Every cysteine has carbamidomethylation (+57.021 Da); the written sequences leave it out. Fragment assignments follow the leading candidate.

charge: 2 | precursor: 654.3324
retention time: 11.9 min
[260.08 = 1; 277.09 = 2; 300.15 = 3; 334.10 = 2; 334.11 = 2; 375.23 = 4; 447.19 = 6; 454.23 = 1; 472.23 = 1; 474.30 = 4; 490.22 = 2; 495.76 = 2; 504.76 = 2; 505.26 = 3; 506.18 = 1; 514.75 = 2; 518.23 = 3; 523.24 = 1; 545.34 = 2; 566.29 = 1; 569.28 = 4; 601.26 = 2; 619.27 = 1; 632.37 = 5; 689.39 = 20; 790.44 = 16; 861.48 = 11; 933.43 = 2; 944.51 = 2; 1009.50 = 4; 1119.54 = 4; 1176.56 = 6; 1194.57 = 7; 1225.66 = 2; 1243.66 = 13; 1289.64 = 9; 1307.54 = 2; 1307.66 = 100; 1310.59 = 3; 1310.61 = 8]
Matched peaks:
1307.66  parent
689.39  y7
790.44  y8
861.48  y9
1194.57  y12
447.19  b4
1176.56  y12-H2O
632.37  y6
474.30  y4
569.28  y11++
1119.54  y11-H2O
375.23  y3
518.23  b5
300.15  b3
334.10  GEM[+15.9949] internal
944.51  y10-CH4SO
601.26  b6-H2O
933.43  b10
545.34  y5
495.76  y10-H2O++
504.76  y10++
454.23  b5-CH4SO
619.27  b6
Putative IDs:
#1 IGEM[+15.9949]ATGSAVSIR - firm
PTMs: oxidation on M4
Elemental formula: C53H94N16O20S
Precursor error: -3.7 ppm
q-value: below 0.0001
Taxon: Akkermansia muciniphila
Observed mass: 1306.650 Da
Order not shown by the fragments: S11-R13

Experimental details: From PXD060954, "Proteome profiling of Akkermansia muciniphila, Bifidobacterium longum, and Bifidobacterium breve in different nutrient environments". In terms of species, the sample is from Akkermansia muciniphila ATCC BAA-835. Cell pellets lysed in 8 M urea, reduced, FASP alkylation and trypsin digestion, C18 ZipTip desalting; nanoElute C18 (25 cm Aurora) separation on a timsTOF Pro in positive DDA-PASEF mode; spectral counting (NSAF) quantification. The sample: strain: ATCC BAA-835; treatment: monoculture; medium: BHI base medium; material: cell pellet; time: 24 h. The protein sample was treated with trypsin for digestion. Run on timsTOF Pro.